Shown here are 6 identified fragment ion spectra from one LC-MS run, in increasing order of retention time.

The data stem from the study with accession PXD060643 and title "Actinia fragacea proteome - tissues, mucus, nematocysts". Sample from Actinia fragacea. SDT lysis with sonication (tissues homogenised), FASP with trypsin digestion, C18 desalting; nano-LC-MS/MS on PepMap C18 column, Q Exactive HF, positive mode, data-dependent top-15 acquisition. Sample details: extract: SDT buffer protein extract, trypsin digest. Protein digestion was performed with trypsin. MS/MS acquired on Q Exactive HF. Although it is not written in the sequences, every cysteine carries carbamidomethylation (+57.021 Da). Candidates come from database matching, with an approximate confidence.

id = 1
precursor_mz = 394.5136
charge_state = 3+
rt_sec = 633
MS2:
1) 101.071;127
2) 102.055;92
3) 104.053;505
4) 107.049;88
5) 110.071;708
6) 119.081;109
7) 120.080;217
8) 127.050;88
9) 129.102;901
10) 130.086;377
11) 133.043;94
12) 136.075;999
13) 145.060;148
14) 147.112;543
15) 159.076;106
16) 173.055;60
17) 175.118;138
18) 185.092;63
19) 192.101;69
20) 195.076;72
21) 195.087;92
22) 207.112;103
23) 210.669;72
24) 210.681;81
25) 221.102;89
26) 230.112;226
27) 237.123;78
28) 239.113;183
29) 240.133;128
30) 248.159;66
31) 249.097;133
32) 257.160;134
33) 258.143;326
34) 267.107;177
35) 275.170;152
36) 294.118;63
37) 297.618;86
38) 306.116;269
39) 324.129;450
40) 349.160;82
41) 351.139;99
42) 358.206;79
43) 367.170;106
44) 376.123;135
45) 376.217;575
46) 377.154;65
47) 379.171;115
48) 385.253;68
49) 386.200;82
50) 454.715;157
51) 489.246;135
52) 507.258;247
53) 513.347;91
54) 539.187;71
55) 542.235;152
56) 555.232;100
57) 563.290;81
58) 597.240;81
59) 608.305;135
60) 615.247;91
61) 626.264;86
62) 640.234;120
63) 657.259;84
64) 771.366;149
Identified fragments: 101.071: immonium Q | 104.053: immonium M | 110.071: immonium H | 129.102: y1-H2O | 130.086: y1-NH3 | 136.075: immonium Y | 145.060: a2 | 147.112: y1 | 159.076: int GT | 173.055: b2 | 221.102: int TH-H2O | 230.112: int TQ | 239.113: int TH | 257.160: y2-H2O | 258.143: y2-NH3 | 275.170: y2 | 358.206: y3-H2O | 376.217: y3 | 454.715: y7++ | 489.246: y4-H2O | 507.258: y4 | 608.305: y5 | 657.259: b6-H2O | 771.366: y6
Sequence: DGTHYTMTQK
Posterior probability: 0.99

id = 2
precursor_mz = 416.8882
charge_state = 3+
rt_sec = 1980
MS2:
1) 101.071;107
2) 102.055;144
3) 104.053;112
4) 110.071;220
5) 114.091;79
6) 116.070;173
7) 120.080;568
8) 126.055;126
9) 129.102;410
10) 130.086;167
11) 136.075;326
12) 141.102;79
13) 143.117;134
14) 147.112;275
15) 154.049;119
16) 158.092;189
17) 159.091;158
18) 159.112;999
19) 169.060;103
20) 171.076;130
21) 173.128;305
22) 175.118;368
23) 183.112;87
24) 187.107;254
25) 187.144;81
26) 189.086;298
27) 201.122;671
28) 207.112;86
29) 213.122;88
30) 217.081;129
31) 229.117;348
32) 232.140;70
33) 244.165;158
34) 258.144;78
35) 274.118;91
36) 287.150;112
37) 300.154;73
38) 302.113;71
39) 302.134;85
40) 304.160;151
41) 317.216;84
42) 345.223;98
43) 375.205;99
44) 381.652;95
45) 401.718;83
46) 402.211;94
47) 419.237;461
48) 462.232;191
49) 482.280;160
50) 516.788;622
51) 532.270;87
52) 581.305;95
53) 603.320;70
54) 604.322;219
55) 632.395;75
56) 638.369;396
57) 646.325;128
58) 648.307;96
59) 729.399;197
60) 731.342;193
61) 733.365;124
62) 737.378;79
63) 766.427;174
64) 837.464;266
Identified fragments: 102.055: immonium E | 120.080: immonium F | 158.092: y1-NH3 | 175.118: y1 | 189.086: a2 | 217.081: b2 | 402.211: y3-NH3 | 419.237: y3 | 516.788: y8++ | 581.305: y9++ | 729.399: y6 | 731.342: b6
Sequence: SEFRPNVPFR
Posterior probability: 0.99

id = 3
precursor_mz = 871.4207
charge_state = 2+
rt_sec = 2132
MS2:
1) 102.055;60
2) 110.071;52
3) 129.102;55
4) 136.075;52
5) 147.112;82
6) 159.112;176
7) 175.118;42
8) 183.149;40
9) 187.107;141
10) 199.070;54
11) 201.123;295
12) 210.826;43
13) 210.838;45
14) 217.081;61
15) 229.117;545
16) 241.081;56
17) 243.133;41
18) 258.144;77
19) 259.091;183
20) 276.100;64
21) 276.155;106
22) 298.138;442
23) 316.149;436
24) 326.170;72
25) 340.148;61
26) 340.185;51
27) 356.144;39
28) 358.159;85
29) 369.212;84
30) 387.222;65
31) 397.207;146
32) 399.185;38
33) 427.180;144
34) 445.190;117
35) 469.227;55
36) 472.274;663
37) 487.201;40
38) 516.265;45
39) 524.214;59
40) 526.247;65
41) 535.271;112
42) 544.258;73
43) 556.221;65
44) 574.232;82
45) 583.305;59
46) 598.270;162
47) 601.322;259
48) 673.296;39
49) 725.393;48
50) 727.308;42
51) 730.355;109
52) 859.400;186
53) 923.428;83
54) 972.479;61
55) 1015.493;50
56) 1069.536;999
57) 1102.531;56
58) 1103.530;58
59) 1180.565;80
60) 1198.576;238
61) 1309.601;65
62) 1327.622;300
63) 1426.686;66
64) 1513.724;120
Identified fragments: 102.055: immonium E | 129.102: y1-H2O | 147.112: y1 | 159.112: int SV-CO | 187.107: int SV | 199.070: int ES-H2O | 201.123: a2 | 217.081: int ES | 229.117: b2 | 241.081: int EE-H2O | 243.133: int IE | 258.144: y2-H2O | 259.091: int EE | 276.155: y2 | 298.138: b3-H2O | 316.149: b3 | 326.170: int EPV | 340.148: int VEE-H2O | 340.185: int EPI | 356.144: int EEP | 358.159: int VEE | 397.207: b4-H2O | 445.190: int ESVE | 469.227: int EEPI | 472.274: y4 | 516.265: a5 | 526.247: b5-H2O | 535.271: y9++ | 544.258: b5 | 583.305: y5-H2O | 598.270: int PIEEE | 673.296: b6 | 730.355: y6 | 859.400: y7 | 972.479: y8 | 1069.536: y9 | 1180.565: y10-H2O | 1198.576: y10 | 1309.601: y11-H2O | 1327.622: y11 | 1426.686: y12 | 1513.724: y13
Sequence: VESVEEPIEEEPVEK
Posterior probability: 0.99

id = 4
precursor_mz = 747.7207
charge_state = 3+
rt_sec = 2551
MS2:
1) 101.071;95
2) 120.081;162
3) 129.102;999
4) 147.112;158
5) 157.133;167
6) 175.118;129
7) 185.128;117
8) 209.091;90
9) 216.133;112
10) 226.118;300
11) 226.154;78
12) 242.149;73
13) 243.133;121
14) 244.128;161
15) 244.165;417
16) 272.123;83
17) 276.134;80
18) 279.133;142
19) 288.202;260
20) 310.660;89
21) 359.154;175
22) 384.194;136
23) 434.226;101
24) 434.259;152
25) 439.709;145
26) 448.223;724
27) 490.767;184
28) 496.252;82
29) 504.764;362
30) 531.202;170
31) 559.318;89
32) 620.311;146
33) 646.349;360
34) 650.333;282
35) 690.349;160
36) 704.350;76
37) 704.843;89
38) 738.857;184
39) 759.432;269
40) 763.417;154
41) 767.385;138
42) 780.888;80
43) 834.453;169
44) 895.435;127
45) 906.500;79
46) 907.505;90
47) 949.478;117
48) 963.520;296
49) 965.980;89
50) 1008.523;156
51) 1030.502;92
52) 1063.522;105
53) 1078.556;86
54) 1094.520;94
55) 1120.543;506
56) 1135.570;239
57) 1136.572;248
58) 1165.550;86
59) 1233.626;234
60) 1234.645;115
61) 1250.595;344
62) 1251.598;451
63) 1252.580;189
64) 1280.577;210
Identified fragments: 101.071: immonium Q | 120.081: immonium F | 129.102: y1-H2O | 147.112: y1 | 310.660: b6++ | 384.194: b7++ | 434.259: y4 | 439.709: b8-NH3++ | 448.223: b8++ | 496.252: b9-NH3++ | 504.764: b9++ | 620.311: b6 | 650.333: y6 | 704.350: b13++ | 763.417: y7 | 767.385: b7 | 834.453: y8 | 895.435: b8 | 949.478: y9 | 1008.523: b9 | 1063.522: y10 | 1120.543: y11 | 1233.626: y12
Sequence: KADAPHFQIIGNDAITDSTVK
Posterior probability: 0.99

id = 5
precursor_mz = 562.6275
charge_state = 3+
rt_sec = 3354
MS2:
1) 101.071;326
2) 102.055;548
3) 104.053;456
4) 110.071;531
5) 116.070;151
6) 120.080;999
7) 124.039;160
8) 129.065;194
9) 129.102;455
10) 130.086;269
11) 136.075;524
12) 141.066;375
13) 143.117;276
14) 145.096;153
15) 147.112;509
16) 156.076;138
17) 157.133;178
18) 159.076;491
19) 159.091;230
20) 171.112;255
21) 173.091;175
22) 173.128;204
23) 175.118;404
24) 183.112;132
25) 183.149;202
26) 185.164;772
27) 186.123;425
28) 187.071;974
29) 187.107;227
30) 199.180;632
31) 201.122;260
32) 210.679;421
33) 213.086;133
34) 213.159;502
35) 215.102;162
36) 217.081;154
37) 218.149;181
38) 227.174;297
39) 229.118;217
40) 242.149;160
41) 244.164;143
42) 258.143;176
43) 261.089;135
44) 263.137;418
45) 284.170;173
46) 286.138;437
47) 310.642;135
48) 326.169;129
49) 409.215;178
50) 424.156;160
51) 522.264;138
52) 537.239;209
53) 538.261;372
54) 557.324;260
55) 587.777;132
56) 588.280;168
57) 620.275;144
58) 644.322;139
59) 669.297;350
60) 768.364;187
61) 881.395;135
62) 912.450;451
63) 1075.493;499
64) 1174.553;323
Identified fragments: 101.071: immonium Q | 102.055: immonium E | 110.071: immonium H | 120.080: immonium F | 129.102: y1-H2O | 130.086: y1-NH3 | 147.112: y1 | 159.076: a2 | 159.091: immonium W | 187.071: b2 | 258.143: a3 | 284.170: y2 | 286.138: b3 | 587.777: y9++ | 588.280: y9++ 13C | 644.322: y10++ | 1075.493: y8 | 1174.553: y9
Sequence: GEVIIVDTNQWFHK
Posterior probability: 0.99

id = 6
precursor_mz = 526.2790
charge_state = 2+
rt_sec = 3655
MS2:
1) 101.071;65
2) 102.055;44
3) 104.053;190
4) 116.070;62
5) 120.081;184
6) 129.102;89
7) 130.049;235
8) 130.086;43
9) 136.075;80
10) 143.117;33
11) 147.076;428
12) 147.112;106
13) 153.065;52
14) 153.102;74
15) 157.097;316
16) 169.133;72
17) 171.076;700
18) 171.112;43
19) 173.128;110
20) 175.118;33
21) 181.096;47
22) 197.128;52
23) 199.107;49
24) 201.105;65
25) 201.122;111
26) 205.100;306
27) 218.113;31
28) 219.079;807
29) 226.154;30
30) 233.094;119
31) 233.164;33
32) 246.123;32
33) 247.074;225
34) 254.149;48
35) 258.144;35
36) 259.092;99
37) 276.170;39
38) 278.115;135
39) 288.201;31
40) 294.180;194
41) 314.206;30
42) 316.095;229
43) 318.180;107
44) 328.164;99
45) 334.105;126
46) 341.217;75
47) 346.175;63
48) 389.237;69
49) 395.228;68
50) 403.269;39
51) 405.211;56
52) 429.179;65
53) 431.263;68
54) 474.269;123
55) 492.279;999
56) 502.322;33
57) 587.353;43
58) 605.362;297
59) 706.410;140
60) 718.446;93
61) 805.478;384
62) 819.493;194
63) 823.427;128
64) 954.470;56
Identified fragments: 104.053: immonium M | 120.081: immonium F | 129.102: y1-H2O | 130.086: y1-NH3 | 147.112: y1 | 171.112: int PT-CO | 173.128: int SI-CO | 181.096: int PT-H2O | 199.107: int PT | 201.122: int SI | 219.079: a2 | 247.074: b2 | 276.170: y2-H2O | 294.180: y2 | 314.206: int SII | 316.095: b3-H2O | 328.164: int PTF-H2O | 334.105: b3 | 346.175: int PTF | 395.228: y3 | 429.179: b4-H2O | 474.269: y4-H2O | 492.279: y4 | 587.353: y5-H2O | 605.362: y5 | 718.446: y6 | 805.478: y7
Sequence: DMSIIPTFK
Posterior probability: 0.99